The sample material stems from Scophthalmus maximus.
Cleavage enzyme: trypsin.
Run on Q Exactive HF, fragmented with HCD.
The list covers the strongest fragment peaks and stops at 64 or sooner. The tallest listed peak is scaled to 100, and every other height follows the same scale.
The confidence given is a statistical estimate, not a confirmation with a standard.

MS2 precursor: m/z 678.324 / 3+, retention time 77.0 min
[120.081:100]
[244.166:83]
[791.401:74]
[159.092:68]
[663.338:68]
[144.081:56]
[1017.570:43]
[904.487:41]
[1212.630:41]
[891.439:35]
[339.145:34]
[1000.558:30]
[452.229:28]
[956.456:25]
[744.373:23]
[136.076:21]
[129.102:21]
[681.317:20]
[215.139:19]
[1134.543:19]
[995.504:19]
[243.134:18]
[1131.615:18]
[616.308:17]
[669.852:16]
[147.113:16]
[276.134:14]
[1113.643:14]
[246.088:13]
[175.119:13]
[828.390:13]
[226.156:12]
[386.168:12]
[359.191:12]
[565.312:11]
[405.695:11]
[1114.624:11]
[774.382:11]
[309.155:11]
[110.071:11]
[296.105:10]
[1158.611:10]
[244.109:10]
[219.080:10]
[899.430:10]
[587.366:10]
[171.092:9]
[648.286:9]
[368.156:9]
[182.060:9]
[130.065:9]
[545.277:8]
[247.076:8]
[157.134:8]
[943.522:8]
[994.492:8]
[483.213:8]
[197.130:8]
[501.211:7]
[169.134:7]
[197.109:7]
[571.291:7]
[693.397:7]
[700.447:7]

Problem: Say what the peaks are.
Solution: y(1) +K at 147.11; y(2) +P at 244.17; y(3) +D at 359.19; y(4) +W at 545.28; y(5) +A at 616.31; y(6) +Q at 744.37; y(7) +F at 891.44; y(9) +GW at 1134.54; b(4) at 386.17; b(5) +P at 483.21; b(7) +PT at 681.32; b(8) +F at 828.39; b(9) +A at 899.43; b(10) +G at 956.46; y(1)-H2O at 129.10; y(2)-H2O at 226.16; y(3)-H2O²⁺ at 171.09; b(4)-H2O at 368.16; internal FAG at 276.13; internal QAWD at 501.21; internal PPTFAG at 571.29; F immonium at 120.08; W immonium at 159.09

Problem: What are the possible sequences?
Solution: QGAEPPTFAGWFQAWDPK
Reliability: 0.99

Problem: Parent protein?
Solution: Scinderin like b (scinlb, A0A8D3C5E1), residues 693 to 710.

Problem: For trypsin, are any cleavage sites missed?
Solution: None present.